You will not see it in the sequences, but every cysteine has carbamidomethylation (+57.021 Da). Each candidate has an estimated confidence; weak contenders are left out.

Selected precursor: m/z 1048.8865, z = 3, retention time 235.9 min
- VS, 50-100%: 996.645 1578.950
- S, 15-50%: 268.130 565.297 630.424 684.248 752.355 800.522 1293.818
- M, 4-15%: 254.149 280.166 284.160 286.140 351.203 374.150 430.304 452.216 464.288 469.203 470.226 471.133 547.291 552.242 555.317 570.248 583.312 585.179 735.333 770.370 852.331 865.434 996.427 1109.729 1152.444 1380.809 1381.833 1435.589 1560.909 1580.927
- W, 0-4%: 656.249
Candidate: VNCYM(ox)PANGETVTLPTSPSIPVGISLGLLK, probable
Modified residues: oxidation on M5 | Precursor mass error: +4.1 ppm | Cleavages seen: 11 of 29 | Taxon: Homo sapiens | Observed mass: 3143.638 Da | Order not shown by the fragments: V1-C3, Y4-M5, P6-A7, N8-E10, T11-L14, P15-S17, P18-S19, P21-V22, G23-I24, S25-L26, G27-K30
Annotation: 430.304: y4 | 630.424: y6 | 800.522: y8 | 996.645: y10 | 1109.729: y11 | 1293.818: y13 | 1578.950: y16 | 374.150: b3 | 684.248: b5 | 852.331: b7 | 1152.444: b10 | 1435.589: b13-H2O | 656.249: a5 | 254.149: internal-PVG | 268.130: internal-PTS-H2O | 286.140: internal-PTS | 469.203: internal-PANGE | 470.226: internal-PTSPS | 471.133: internal-CYM(ox) | 570.248: internal-PANGET | 583.312: internal-PTSPSI | 585.179: internal-NCYM(ox)

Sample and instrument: The sample originates from Homo sapiens. Peptides were produced with trypsin as the protease. Note that fragmentation was by HCD.